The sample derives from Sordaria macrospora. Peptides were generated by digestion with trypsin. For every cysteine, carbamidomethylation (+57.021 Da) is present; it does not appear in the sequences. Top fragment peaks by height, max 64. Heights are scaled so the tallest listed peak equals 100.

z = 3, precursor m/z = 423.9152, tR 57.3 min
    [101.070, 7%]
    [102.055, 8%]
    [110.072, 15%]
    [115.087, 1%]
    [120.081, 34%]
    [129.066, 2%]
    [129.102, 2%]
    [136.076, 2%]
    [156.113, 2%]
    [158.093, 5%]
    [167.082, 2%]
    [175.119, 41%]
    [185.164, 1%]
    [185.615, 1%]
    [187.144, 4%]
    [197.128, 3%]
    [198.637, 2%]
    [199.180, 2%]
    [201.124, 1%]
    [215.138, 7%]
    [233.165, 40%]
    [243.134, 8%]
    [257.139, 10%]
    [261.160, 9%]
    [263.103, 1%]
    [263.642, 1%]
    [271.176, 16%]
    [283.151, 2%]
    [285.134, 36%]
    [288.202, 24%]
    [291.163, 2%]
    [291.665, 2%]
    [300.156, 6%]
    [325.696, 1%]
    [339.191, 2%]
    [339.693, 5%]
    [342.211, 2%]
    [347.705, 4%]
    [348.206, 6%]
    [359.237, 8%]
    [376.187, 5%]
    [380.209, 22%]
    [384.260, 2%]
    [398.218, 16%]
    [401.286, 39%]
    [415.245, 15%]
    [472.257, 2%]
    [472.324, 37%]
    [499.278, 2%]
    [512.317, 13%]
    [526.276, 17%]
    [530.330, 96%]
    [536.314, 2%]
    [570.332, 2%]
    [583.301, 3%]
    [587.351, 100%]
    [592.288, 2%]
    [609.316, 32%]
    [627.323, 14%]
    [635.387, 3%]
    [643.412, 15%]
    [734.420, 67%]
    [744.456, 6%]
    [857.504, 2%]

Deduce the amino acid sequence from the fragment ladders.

A precursor at m/z 423.9152 with charge 3+ means a neutral mass of 1268.724 Da.

y series, read from the C-terminus, beginning at water plus a proton (19.018):
y1 175.119: +156.101 = R
y2 288.202: +113.083 = L/I
y3 401.286: +113.084 = L/I
y4 530.330: +129.044 = E
y5 643.412: +113.082 = L/I
y6 744.456: +101.044 = T
MH+ minus the last y ion: 525.28 = an unassigned stretch

b ladder from the N-terminus, baseline proton = 1.007:
b2 285.134: +284.127 = perhaps F + H (order unknown)
b3 398.218: +113.084 = L/I
b4 526.276: +128.058 = Q
b5 627.323: +101.047 = T

Result: (284.127 Da)LQTLELLR, incomplete where a mass is shown. Read L as L or I.

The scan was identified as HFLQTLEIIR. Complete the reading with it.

Gap 284.127 -> HF (284.127)
Calculated mass 1268.724 Da; observed 1268.724 Da.

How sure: 0.99
Fragment matches:
- Imm-Q, 101.070
- Imm-E, 102.055
- Imm-H, 110.072
- Imm-F, 120.081
- y1-17, 158.093
- y1, 175.119
- int TL-28, 187.144
- int TL-18, 197.128
- int TL, 215.138
- int LE, 243.134
- a2, 257.139
- b4^2+, 263.642
- y2-17, 271.176
- b2, 285.134
- y2, 288.202
- b3-18, 380.209
- y3-17, 384.260
- b3, 398.218
- y3, 401.286
- y4-18, 512.317
- b4, 526.276
- y4, 530.330
- b5-18, 609.316
- b5, 627.323
- y5, 643.412
- y6, 744.456
Further peaks fit a co-eluting peptide: IFDLAIR, 2+, precursor 424.26. Ions: b2 261.160, y3 359.237, b3 376.187, y4 472.324, y5 587.351, y6 734.420